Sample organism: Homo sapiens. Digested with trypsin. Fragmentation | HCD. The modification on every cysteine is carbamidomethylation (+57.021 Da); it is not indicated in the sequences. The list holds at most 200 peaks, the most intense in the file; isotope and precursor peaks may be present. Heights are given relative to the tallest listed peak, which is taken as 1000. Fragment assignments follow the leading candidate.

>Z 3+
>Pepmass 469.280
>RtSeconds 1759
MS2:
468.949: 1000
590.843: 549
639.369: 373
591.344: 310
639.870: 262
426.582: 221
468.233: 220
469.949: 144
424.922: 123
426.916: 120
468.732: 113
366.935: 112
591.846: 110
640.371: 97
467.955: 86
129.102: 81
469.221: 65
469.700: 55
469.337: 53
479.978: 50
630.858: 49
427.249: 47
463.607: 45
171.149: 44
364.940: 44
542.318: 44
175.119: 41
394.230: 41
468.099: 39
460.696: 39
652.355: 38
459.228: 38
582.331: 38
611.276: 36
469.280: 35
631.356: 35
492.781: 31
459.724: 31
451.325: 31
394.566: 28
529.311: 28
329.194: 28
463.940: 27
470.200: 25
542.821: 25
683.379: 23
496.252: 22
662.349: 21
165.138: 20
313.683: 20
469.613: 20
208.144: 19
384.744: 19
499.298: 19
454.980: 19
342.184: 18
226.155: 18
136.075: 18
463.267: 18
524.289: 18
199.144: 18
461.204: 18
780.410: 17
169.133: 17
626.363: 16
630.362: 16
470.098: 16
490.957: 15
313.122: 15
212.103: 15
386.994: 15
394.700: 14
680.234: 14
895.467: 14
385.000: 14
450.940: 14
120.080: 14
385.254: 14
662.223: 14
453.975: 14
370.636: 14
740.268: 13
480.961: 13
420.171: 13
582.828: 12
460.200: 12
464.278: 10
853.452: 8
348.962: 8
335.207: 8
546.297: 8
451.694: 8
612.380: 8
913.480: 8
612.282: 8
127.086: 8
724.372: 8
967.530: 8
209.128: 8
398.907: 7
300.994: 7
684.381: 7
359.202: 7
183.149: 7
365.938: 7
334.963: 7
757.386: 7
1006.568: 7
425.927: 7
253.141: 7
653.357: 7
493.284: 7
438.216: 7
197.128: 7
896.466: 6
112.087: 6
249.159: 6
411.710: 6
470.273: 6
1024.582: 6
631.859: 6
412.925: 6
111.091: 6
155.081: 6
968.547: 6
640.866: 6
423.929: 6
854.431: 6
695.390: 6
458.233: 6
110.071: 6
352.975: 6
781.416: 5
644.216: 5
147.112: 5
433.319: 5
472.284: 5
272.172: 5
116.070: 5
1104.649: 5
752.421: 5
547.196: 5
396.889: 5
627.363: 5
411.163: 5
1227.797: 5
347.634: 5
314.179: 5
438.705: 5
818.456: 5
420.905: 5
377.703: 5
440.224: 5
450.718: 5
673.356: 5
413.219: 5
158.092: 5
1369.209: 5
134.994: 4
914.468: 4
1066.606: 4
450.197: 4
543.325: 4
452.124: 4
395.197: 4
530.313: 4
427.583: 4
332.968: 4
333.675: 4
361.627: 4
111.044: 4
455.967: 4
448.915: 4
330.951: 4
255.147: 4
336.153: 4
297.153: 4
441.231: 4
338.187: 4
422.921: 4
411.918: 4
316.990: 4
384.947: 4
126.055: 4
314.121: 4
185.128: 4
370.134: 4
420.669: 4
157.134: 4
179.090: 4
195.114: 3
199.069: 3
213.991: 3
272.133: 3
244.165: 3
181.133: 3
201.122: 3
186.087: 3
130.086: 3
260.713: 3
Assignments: 175.119 (y1 +R) | 499.298 (y4 +PIN) | 612.380 (y5 +L) | 384.744 (y6(2+) +R) | 492.781 (y8(2+) +SE) | 542.318 (y9(2+) +V) | 590.843 (y10(2+) +P) | 394.230 (y10(3+)) | 639.369 (y11(2+) +P) | 426.582 (y11(3+)) | 226.155 (b2 +KP) | 158.092 (y1-NH3) | 272.133 (y2-NH3) | 967.530 (y8-NH3) | 1066.606 (y9-NH3) | 582.331 (y10-NH3(2+)) | 630.362 (y11-H2O(2+)) | 630.858 (y11-NH3(2+)) | 208.144 (b2-H2O) | 209.128 (b2-NH3) | 463.607 (precursor-NH3(3+)) | 469.280 (precursor(3+)) | 169.133 (internal-PV-CO) | 195.114 (internal-PP) | 197.128 (internal-PV) | 112.087 (immonium R-NH3) | 394.566 (y10(3+) 13C) | 426.916 (y11(3+) 13C) | 427.249 (y11(3+) 13C2) | 427.583 (y11(3+) 13C3) | 463.940 (precursor-NH3(3+) 13C) | 464.278 (precursor-NH3(3+) 13C2) | 469.613 (precursor(3+) 13C) | 493.284 (y8(2+) 13C) | 542.821 (y9(2+) 13C) | 543.325 (y9(2+) 13C2) | 582.828 (y10-NH3(2+) 13C) | 591.344 (y10(2+) 13C) | 591.846 (y10(2+) 13C2) | 631.356 (y11-NH3(2+) 13C) | 631.859 (y11-NH3(2+) 13C2) | 639.870 (y11(2+) 13C) | 640.371 (y11(2+) 13C2)
Peptide call: KPPVSERLPINR (prob. 0.99)
Modifications: none
Calculated mass: 1404.8201 Da
Intensity explained: 43%
Backbone bonds with an ion: 8 of 11
Source protein: Protein unc-119 homolog A (UNC119, Q13432)
Taxon: Homo sapiens
Stretches of unproven order: S5-E6, P9-N11